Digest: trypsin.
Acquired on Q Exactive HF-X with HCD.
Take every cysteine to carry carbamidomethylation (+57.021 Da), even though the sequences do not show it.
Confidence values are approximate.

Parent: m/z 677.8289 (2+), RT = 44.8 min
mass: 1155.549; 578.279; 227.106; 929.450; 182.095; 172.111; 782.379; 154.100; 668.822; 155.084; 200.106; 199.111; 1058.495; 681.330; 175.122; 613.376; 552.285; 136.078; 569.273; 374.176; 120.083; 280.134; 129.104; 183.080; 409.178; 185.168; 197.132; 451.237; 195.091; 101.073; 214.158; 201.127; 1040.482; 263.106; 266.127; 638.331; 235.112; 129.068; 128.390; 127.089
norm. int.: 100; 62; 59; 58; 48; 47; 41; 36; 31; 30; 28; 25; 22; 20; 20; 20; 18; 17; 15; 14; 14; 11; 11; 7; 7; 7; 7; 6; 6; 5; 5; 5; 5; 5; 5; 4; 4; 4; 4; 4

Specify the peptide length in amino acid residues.
11 residues long.

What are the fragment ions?
- 175.122: y1 +R
- 451.237: y3 +FE
- 552.285: y4 +T
- 681.330: y5 +E
- 782.379: y6 +T
- 929.450: y7 +F
- 1058.495: y8 +E
- 1155.549: y9 +P
- 578.279: y9 2+
- 200.106: b2 +QA
- 1040.482: y8-H2O
- 569.273: y9-H2O 2+
- 182.095: b2-H2O
- 183.080: b2-NH3
- 280.134: b3-NH3
- 409.178: b4-NH3
- 101.073: a1
- 172.111: a2
- 668.822: prec-H2O 2+
- 199.111: int PE-CO
- 227.106: int PE
- 374.176: int PEF
- 120.083: immonium F

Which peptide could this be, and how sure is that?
{"QAPEFTETFER": 0.99}

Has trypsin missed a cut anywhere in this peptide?
There are none.

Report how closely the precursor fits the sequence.
By calculation the m/z is 677.8173, which means an error of +17.1 ppm.

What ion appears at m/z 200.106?
Peak at m/z 200.106, assigned b2: the first 2 residues (QA), charge 1+.

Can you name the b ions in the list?
b2.